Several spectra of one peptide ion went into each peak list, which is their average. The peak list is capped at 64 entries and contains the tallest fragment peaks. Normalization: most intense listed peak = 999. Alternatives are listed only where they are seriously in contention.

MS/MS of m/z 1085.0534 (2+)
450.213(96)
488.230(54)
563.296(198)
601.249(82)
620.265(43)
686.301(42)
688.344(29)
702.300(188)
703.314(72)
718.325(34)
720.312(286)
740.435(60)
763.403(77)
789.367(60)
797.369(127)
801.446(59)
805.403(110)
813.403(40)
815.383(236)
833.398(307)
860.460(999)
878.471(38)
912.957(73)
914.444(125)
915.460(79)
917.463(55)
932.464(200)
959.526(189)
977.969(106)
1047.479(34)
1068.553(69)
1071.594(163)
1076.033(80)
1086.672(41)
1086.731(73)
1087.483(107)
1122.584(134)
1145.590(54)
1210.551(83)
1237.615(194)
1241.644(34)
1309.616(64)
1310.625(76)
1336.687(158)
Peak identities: y4 (450.213); y5 (563.296); y7 (763.403); y8 (860.460); y9 (959.526); y10 (1122.584); y11 (1237.615); y12 (1336.687); y18++ (977.969); b7 (720.312); b8 (833.398); b9 (932.464); b10 (1047.479); b11 (1210.551); b12 (1309.616); b7-H2O (702.300); b8-H2O (815.383); b9-H2O (914.444); a8 (805.403); p-H2O++ (1076.033); b7-H2O isotope (703.314); b9-H2O isotope (915.460); b12 isotope (1310.625)
Peptide call: TLMASDTIVDYVPSILSESK
ID confidence: very high, 99%
Mods: none; Share of listed intensity explained: 75%; Backbone bonds with an ion: 10 of 19; Residues the ladder does not order: T1-L2, M3-T7, S14-I15, S17-K20

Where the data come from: The material is from Zea mays. Spectra were acquired by CID fragmentation.